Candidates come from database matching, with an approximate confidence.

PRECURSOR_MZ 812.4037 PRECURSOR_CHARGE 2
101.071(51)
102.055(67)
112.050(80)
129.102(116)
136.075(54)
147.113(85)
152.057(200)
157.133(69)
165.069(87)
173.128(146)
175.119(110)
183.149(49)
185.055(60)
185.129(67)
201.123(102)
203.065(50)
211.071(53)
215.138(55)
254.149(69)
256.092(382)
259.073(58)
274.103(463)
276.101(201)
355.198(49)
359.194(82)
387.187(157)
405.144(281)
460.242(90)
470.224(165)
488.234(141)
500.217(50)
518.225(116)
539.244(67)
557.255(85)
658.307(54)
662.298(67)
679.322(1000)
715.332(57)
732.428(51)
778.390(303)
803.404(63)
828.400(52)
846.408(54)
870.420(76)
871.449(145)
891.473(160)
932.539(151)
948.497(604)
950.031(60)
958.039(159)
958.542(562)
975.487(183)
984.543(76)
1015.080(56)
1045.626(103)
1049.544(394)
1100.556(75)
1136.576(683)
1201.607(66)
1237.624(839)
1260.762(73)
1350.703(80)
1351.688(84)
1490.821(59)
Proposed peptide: N(+0.98)SALTSTGLVPFMER
Confidence: 99%
Close rivals: nothing close
Mods: deamidation on N1 | Explained intensity: 61% | Order taken from the database: N1-S2, P11-E14
Ions assigned:
101.071(51) [unknown]
102.055(67) [immonium E]
112.050(80) [unknown]
129.102(116) [unknown]
136.075(54) [unknown]
147.113(85) [unknown]
152.057(200) [unknown]
157.133(69) [int(AL-CO)]
165.069(87) [unknown]
173.128(146) [unknown]
175.119(110) [y1]
183.149(49) [unknown]
185.055(60) [b2-H2O]
185.129(67) [int(AL)]
201.123(102) [unknown]
203.065(50) [b2]
211.071(53) [unknown]
215.138(55) [int(LT)]
254.149(69) [unknown]
256.092(382) [b3-H2O]
259.073(58) [unknown]
274.103(463) [b3]
276.101(201) [unknown]
355.198(49) [unknown]
359.194(82) [a4]
387.187(157) [b4]
405.144(281) [unknown]
460.242(90) [a5]
470.224(165) [b5-H2O]
488.234(141) [b5]
500.217(50) [unknown]
518.225(116) [unknown]
539.244(67) [unknown]
557.255(85) [b6-H2O]
658.307(54) [b7-H2O]
662.298(67) [y5-NH3]
679.322(1000) [y5]
715.332(57) [unknown]
732.428(51) [unknown]
778.390(303) [y6]
803.404(63) [precursor-H2O++]
828.400(52) [unknown]
846.408(54) [unknown]
870.420(76) [unknown]
871.449(145) [unknown]
891.473(160) [y7]
932.539(151) [unknown]
948.497(604) [y8]
950.031(60) [unknown]
958.039(159) [unknown]
958.542(562) [unknown]
975.487(183) [unknown]
984.543(76) [unknown]
1015.080(56) [unknown]
1045.626(103) [unknown]
1049.544(394) [y9]
1100.556(75) [unknown]
1136.576(683) [y10]
1201.607(66) [unknown]
1237.624(839) [y11]
1260.762(73) [unknown]
1350.703(80) [y12]
1351.688(84) [unknown]
1490.821(59) [unknown]

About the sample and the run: The digest was prepared with trypsin. Instrument: Orbitrap Exploris 480, HCD.